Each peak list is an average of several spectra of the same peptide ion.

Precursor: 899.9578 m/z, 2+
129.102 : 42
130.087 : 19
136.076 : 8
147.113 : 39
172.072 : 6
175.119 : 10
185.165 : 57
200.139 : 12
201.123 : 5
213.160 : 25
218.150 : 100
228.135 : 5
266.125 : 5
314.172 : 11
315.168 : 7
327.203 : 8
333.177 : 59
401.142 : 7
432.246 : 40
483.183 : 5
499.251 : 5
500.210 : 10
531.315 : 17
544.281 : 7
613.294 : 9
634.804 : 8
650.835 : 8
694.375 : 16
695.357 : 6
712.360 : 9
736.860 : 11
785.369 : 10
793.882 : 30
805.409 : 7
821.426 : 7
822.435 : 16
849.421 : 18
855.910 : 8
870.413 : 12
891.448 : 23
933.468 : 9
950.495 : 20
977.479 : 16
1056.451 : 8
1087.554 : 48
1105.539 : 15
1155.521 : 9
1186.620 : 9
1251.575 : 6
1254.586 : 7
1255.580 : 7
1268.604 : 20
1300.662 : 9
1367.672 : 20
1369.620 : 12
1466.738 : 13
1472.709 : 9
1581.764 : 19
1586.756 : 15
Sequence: VINGDNVHQQYVVDAK
How sure: near certain
Share of listed intensity explained: 90%; Backbone bonds with an ion: 13 of 15; From protein: UDP-N-acetyl-D-mannosamine dehydrogenase (wecC, P27829); Protein positions: 401-416
Peak annotations:
129.102 : 42 y1-H2O
130.087 : 19 y1-NH3
136.076 : 8 imm. Y
147.113 : 39 y1
172.072 : 6 int(NG)
175.119 : 10 unknown
185.165 : 57 a2
200.139 : 12 y2-H2O
201.123 : 5 y2-NH3
213.160 : 25 b2
218.150 : 100 y2
228.135 : 5 int(IN)
266.125 : 5 int(HQ)
314.172 : 11 int(VVD)
315.168 : 7 y3-H2O
327.203 : 8 b3
333.177 : 59 y3
401.142 : 7 int(NGDN)
432.246 : 40 y4
483.183 : 5 unknown
499.251 : 5 b5
500.210 : 10 unknown
531.315 : 17 y5
544.281 : 7 y9^2
613.294 : 9 b6
634.804 : 8 b11^2
650.835 : 8 y11^2
694.375 : 16 y6
695.357 : 6 unknown
712.360 : 9 b7
736.860 : 11 y13^2
785.369 : 10 y14-NH3^2
793.882 : 30 y14^2
805.409 : 7 y7-NH3
821.426 : 7 a8
822.435 : 16 y7
849.421 : 18 b8
855.910 : 8 unknown
870.413 : 12 unknown
891.448 : 23 prec-NH3^2
933.468 : 9 y8-NH3
950.495 : 20 y8
977.479 : 16 b9
1056.451 : 8 unknown
1087.554 : 48 y9
1105.539 : 15 b10
1155.521 : 9 unknown
1186.620 : 9 y10
1251.575 : 6 b11-NH3
1254.586 : 7 unknown
1255.580 : 7 unknown
1268.604 : 20 b11
1300.662 : 9 y11
1367.672 : 20 b12
1369.620 : 12 unknown
1466.738 : 13 b13
1472.709 : 9 y13
1581.764 : 19 b14
1586.756 : 15 y14

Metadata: The biological source of the sample is Escherichia coli. Acquired with HCD fragmentation.